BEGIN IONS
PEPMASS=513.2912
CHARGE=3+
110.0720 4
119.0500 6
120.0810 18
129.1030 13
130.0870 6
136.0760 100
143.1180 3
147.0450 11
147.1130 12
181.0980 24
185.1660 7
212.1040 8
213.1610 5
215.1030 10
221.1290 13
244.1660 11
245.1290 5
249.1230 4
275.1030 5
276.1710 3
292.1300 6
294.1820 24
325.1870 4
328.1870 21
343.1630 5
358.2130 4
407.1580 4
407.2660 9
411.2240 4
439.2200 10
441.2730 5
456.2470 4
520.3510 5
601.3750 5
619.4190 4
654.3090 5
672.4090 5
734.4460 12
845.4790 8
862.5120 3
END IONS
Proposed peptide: LVDDPNIVAPFLPK (99%)
Monoisotopic mass: 1536.8552 Da
Precursor mass error: -2.2 ppm
Explained intensity: 28%
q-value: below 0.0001
Protein match: Elongation factor 3 (NCU07922, Q7S9Z6)
Position in protein: 282-295
Species: Neurospora crassa
Precursor neutral mass: 1536.852 Da
Labelled peaks:
y1: 147.1130
y2: 244.1660
y5: 601.3750
y6: 672.4090
b2: 213.1610
b3: 328.1870
b6: 654.3090
y1-H2O: 129.1030
y1-NH3: 130.0870
a2: 185.1660
int PNI: 325.1870
int PFL: 358.2130
imm. F: 120.0810

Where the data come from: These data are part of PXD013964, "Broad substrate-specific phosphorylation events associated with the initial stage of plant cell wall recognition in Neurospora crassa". The sample was sourced from Neurospora crassa. The study asks how Neurospora crassa changes protein phosphorylation in the first minutes after sensing plant cell wall-related sugars. Sucrose-grown wild-type mycelium was starved briefly, then shifted for 2 min to D-galacturonic acid plus L-rhamnose, D-glucose, D-xylose, cellobiose or glucomannodextrins, or kept for 1 h without carbon, with 4 biological replicates. Global proteome and IMAC-enriched phosphoproteome were measured label-free. Sample details: strain: FGSC 2489; genotype: wild type; medium: Vogel's salts, pre-grown on 2% sucrose; treatment: cellobiose; dose: 0.5%; time: 2 minute. Proteolysis: trypsin. For these measurements the instrument was Q Exactive.